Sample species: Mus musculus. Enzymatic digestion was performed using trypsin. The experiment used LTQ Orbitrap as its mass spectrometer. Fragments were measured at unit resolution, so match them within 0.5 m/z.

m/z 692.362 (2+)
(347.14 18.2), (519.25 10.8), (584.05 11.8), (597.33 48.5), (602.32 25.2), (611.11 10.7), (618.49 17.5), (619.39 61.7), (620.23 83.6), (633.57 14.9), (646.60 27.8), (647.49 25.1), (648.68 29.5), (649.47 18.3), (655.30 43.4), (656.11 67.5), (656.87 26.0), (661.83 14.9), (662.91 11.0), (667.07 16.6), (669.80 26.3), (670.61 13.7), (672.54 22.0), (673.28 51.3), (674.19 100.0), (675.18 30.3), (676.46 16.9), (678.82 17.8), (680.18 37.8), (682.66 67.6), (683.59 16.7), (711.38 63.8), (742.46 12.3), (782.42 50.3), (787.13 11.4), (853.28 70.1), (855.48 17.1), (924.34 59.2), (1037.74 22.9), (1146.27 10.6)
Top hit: C(cam)SVLAAANPVYGR(+6)
Chance of being right: 0.99
Backbone bonds with an ion: 6 of 12
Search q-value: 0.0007
Precursor neutral mass: 1382.709 Da
Order not shown by the fragments: C1-V3, P9-R13
Explained peaks:
| m/z | ion |
|---|---|
| 597.33 | y5 |
| 711.38 | y6 |
| 782.42 | y7 |
| 853.28 | y8 |
| 924.34 | y9 |
| 519.25 | y10++ |
| 347.14 | b3 |
| 602.32 | b6 |
| 673.28 | b7 |
| 655.30 | b7-H2O |